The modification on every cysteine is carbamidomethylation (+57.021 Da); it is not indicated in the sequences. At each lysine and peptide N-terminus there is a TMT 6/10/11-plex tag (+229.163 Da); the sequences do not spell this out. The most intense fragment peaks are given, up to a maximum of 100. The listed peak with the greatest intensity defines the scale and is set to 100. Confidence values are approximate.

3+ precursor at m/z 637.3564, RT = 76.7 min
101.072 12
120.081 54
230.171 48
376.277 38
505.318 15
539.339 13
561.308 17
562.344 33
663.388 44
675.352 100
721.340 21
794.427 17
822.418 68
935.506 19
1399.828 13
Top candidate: TTENFLQLATGEK (confidence 0.99)
Modified residues: only the fixed ones; Formula: C79[13C]8H142N18[15N]2O27; Mass error: -4.6 ppm; Matched intensity: 91%; Bond coverage: 8 of 12; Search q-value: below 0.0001; From protein: Peptidyl-prolyl cis-trans isomerase (ppib, Q6PBW4); Organism: Danio rerio; Observed mass: 1909.047 Da; Residues the ladder does not order: T1-E3, Q7-A9
Interpreted peaks: 101.07 (imm. Q) | 120.08 (imm. F) | 230.17 (cleaved tag) | 376.28 (y1) | 505.32 (y2) | 561.31 (b3) | 562.34 (y3) | 663.39 (y4) | 675.35 (b4) | 794.43 (a5) | 822.42 (b5) | 935.51 (b6)

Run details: Taxonomy: Danio rerio. The sample: material: testis; time: 21 days exposure. Proteins were cut into peptides with trypsin. The data come from Q Exactive.